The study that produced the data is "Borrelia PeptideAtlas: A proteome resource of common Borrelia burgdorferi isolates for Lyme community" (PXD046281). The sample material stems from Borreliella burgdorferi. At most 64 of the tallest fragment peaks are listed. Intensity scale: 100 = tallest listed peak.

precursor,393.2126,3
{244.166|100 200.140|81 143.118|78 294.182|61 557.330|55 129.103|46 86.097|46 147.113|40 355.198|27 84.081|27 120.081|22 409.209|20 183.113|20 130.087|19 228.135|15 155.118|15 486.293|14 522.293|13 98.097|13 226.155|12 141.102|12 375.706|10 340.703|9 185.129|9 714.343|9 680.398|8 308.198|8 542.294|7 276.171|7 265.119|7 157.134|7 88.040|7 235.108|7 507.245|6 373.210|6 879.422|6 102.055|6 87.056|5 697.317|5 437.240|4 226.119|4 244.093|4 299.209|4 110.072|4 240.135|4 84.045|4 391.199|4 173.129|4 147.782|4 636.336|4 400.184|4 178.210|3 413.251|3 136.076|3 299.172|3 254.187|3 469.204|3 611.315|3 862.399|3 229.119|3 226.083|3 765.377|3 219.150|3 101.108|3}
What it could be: unassigned